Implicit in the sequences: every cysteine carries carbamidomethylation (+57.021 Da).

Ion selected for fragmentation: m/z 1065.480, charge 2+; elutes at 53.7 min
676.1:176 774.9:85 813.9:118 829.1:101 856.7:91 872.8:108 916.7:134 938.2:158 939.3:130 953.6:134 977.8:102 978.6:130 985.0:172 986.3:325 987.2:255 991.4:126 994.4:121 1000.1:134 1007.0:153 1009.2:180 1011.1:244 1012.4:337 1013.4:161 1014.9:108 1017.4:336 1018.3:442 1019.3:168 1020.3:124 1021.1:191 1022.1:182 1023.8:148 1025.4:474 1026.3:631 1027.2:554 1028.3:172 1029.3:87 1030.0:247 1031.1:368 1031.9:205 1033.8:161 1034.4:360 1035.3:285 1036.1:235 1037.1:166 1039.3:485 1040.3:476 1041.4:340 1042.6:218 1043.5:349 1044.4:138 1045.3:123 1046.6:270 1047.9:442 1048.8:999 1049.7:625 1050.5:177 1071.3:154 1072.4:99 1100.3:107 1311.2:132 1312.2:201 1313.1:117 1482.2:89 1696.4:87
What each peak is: y9 at 938.2
ID: TFADDVAVDEEGNAYVTDAK
Certainty: probable, 90%
Other contenders: none close
Mods: none
Formula: C91H136N22O37
Calculated monoisotopic mass: 2128.9437 Da
Share of listed intensity explained: 1%
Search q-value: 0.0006
Measured neutral mass: 2128.945 Da
Stretches of unproven order: T1-E11, G12-K20

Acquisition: Proteins were digested with trypsin. The method of fragmentation was CID. MS2 resolution: low (0.5 m/z tolerance).